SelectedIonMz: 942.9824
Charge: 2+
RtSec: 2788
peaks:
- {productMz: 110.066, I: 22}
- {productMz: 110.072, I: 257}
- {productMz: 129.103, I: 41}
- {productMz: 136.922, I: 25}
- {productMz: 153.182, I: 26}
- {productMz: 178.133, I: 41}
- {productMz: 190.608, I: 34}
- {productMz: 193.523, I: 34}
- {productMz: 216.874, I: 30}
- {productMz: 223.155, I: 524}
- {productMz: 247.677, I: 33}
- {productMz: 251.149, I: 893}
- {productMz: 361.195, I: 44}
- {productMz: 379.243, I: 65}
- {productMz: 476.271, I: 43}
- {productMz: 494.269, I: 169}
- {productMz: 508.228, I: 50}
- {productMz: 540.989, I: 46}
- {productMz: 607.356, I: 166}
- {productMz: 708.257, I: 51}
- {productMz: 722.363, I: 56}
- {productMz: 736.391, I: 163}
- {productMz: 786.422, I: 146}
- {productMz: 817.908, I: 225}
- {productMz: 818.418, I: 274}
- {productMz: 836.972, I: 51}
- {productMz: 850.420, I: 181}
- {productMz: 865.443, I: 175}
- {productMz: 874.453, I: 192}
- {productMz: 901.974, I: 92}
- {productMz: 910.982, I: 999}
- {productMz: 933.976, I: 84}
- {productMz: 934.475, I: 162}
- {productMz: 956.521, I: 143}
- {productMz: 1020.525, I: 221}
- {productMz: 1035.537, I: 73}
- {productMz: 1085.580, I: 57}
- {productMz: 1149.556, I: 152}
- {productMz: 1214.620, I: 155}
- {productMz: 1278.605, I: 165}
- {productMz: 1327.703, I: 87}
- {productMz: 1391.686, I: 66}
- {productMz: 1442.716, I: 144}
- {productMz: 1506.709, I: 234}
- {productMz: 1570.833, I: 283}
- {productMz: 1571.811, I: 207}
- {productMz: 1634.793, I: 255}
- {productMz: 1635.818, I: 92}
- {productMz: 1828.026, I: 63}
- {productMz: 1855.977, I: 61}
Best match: HLKDLEEGIQTLM(+15.99)WR
Match probability: 99%
Formula: C83H133N23O25S | Calculated monoisotopic mass: 1883.9564 Da | Mass error: -3.2 ppm | Cleavages seen: 11 of 14 | From protein: Growth hormone variant (GH2, P01242) | Protein's organism: Homo sapiens
Fragment assignments: 361.195 = y2, 508.228 = y3, 722.363 = y5, 850.420 = y6, 1020.525 = y8, 1149.556 = y9, 1278.605 = y10, 1391.686 = y11, 1506.709 = y12, 1634.793 = y13, 817.908 = y13++, 874.453 = y14++, 251.149 = b2, 379.243 = b3, 494.269 = b4, 607.356 = b5, 736.391 = b6, 865.443 = b7, 1035.537 = b9, 786.422 = y6-CH4SO, 956.521 = y8-CH4SO, 1442.716 = y12-CH4SO, 223.155 = a2, 910.982 = parent-CH4SO++, 933.976 = parent-H2O++, 934.475 = parent-NH3++, 110.072 = imm H

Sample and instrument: The sample comes from Homo sapiens. Digestion of the proteins employed trypsin. Acquired with HCD fragmentation.